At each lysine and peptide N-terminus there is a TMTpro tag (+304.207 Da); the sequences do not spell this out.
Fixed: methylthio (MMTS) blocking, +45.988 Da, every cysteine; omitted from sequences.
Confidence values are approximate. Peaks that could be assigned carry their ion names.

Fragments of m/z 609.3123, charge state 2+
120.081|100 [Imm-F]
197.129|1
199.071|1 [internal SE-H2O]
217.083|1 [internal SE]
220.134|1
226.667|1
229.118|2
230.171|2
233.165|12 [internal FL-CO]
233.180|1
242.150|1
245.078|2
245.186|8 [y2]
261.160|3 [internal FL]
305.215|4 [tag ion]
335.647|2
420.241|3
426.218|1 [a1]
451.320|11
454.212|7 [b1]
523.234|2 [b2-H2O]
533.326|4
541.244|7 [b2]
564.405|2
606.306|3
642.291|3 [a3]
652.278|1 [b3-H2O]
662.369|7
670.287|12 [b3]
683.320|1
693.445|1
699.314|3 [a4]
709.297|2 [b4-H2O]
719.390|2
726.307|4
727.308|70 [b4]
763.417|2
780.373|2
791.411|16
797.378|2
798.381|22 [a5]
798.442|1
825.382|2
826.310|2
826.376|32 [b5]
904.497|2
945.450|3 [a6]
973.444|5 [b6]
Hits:
1) CSEGVFLL (firm)
Mods: only the fixed ones; Matched intensity: 79%; Source protein: Splicing factor, proline- and glutamine-rich (SFPQ, P23246); Position in protein: 431-438; Order not shown by the fragments: none

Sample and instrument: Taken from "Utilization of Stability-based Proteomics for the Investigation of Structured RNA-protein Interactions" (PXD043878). The specimen is from Homo sapiens. The sample: strain: LNCaP; material: nuclear lysate. Digested with trypsin. Note that the data were acquired on Orbitrap Exploris 480 with HCD fragmentation.